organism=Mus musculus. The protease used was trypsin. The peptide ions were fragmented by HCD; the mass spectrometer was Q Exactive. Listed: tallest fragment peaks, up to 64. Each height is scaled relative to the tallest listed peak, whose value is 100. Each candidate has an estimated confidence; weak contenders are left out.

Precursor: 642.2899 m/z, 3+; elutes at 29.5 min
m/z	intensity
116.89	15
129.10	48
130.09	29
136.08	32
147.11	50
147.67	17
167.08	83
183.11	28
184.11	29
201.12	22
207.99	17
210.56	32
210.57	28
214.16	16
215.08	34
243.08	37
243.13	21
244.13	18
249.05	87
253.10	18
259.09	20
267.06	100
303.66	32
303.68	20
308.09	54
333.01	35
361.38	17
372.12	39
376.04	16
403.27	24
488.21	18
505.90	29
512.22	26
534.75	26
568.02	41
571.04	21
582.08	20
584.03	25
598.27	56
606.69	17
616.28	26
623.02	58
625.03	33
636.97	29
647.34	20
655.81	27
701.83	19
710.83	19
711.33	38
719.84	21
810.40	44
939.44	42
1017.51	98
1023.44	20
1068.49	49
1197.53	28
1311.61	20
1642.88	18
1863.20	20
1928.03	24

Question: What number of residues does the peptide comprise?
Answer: 15 residues long.

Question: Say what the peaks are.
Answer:
- y1, 147.11
- y3, 403.27
- y5, 647.34
- y6, 810.40
- y7, 939.44
- y8, 1068.49
- y8 2+, 534.75
- y9, 1197.53
- y10 2+, 655.81
- y11 2+, 719.84
- y1-H2O, 129.10
- y1-NH3, 130.09
- y11-H2O 2+, 710.83
- y11-NH3 2+, 711.33
- imm(Y), 136.08

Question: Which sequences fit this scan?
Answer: (-17.03)-QM(+15.99)EVQLEEEYEDKQK (0.99)

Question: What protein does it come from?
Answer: Unconventional myosin-XVIIIa (Myo18a, Q9JMH9), residues 1606 to 1620.

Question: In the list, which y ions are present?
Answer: y1, y3, y5, y6, y7, y8, y9, y10 and y11.

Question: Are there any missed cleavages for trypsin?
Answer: 1, on the C-terminal side of K13.

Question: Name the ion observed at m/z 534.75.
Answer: m/z 534.75: y8 2+, the last 8 residues (EEYEDKQK), charge 2+.